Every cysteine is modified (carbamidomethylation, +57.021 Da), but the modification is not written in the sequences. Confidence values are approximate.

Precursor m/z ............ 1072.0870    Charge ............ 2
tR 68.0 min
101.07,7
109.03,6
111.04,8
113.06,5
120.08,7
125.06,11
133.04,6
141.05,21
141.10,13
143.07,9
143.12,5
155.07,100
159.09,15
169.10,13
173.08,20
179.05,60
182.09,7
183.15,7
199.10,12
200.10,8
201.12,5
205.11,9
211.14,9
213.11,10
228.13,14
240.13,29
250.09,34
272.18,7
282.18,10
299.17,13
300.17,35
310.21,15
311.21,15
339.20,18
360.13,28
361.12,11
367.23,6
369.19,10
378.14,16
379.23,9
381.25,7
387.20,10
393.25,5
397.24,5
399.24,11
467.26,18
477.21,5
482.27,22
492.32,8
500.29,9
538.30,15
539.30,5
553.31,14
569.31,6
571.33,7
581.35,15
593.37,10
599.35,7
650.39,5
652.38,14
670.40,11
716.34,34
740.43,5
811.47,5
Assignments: 101.07 (imm Q), 120.08 (imm F), 133.04 (imm C(cam)), 159.09 (imm W), 179.05 (y1), 240.13 (internal PAA), 250.09 (y2), 272.18 (a2), 282.18 (internal API), 299.17 (internal AVQ), 300.17 (b2), 310.21 (internal PIV), 339.20 (internal PAAV), 360.13 (y3-H2O), 361.12 (y3-NH3), 369.19 (internal WVT-H2O), 378.14 (y3), 381.25 (internal VAPI), 387.20 (internal WVT), 397.24 (internal PIVS), 399.24 (b3), 467.26 (internal PAAVQ), 477.21 (y4), 482.27 (b4-H2O), 500.29 (b4), 538.30 (internal PAAVQA), 581.35 (b5-H2O), 599.35 (b5), 652.38 (b6-H2O), 670.40 (b6), 716.34 (y7)
Assignment: LWVTVAPIVSITFPAAVQAC (0.99)
PTMs: only the fixed ones
Molecular formula: C101H159N23O26S
Calculated monoisotopic mass: 2142.1547 Da
Error: +2.2 ppm
Explained intensity: 56%
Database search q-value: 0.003
Cleavage: one end was not made by the enzyme

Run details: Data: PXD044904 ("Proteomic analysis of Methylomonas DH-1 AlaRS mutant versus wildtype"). Species of origin: Methylomonas sp. The digest was prepared with trypsin. MS2 spectra: HCD, acquired on Q Exactive Plus.